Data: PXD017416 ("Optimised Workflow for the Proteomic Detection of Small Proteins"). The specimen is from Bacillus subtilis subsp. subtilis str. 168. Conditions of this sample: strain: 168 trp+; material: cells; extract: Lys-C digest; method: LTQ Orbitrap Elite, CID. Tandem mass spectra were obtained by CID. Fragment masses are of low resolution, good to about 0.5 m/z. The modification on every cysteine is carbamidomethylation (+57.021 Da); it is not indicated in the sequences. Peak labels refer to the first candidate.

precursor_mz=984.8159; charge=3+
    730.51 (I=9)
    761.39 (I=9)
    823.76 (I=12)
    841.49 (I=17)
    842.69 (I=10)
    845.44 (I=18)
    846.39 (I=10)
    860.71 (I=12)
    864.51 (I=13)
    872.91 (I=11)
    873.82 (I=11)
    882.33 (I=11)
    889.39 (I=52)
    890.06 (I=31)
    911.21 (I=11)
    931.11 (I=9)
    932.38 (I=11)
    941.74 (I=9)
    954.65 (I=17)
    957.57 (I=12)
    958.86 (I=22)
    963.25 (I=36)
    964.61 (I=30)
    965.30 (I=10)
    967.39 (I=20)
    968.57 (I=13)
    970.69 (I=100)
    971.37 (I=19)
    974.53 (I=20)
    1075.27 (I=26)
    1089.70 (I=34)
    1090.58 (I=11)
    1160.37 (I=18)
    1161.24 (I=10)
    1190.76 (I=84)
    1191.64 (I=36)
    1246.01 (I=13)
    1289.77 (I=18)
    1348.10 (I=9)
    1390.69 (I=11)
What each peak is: y6 at 730.51, y7 +D at 845.44, y9 +DE at 1089.70, y10 +T at 1190.76, y11 +V at 1289.77, y12 +T at 1390.69, y19++ at 1075.27, y21++ +GL at 1160.37, b16++ at 882.33, b9-NH3 or y8-NH3 at 957.57, y8 or b9 at 974.53, y7 13C at 846.39, y9 13C at 1090.58, y10 13C at 1191.64
Rank 1: (carb)-LGEYKGLGIEKDDTTVTDEDVQNELK, unlikely, 15%; else LGEYK(carb)GLGIEKDDTTVTDEDVQNELK, unlikely, 15%; else LGEYKGLGIEK(carb)DDTTVTDEDVQNELK, unlikely, 10%
Too few site-determining ions to place the modification firmly.